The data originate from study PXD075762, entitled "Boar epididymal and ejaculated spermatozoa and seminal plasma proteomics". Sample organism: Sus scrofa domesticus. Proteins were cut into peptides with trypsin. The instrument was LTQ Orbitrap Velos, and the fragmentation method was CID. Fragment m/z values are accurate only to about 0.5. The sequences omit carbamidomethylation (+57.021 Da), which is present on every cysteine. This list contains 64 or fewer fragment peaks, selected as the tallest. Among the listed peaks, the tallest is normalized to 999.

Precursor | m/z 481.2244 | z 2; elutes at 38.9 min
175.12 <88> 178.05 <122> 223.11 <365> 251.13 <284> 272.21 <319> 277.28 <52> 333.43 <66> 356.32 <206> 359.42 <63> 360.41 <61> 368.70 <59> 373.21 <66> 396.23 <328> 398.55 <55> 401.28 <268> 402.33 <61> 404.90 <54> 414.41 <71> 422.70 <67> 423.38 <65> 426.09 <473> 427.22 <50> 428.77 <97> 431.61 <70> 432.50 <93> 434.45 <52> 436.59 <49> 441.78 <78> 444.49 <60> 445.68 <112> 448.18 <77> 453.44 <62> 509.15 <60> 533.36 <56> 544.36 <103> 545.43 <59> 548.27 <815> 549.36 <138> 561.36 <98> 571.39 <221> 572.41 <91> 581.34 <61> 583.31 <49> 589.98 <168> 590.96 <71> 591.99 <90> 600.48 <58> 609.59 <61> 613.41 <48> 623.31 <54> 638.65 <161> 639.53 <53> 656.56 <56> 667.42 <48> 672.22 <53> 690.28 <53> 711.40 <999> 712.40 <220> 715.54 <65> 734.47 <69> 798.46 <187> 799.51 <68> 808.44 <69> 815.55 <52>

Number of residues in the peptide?
It has 7 residues.

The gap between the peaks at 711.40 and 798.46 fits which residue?
The difference is 87.06, which corresponds to serine (S), residue mass 87.03.

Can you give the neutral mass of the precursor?
The neutral mass is 960.434 Da, from (m/z − 1.00728) × 2.

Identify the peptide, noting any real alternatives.
YSYFEPR
How sure: firm

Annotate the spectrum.
175.12 is y1+ | 223.11 is a2+ | 251.13 is b2+ | 272.21 is y2+ | 356.32 is y5++ | 396.23 is b3-H2O+ | 401.28 is y3+ | 402.33 is y3+ M+1 | 548.27 is y4+ | 549.36 is y4+ M+1 | 561.36 is b4+ | 672.22 is b5-H2O+ | 690.28 is b5+ | 711.40 is y5+ | 712.40 is y5+ M+1 | 798.46 is y6+ | 799.51 is y6+ M+1

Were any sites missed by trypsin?
No site was missed.

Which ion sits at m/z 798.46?
The peak at m/z 798.46 is assigned to y6+, which represents the last 6 residues (SYFEPR), charge 1+.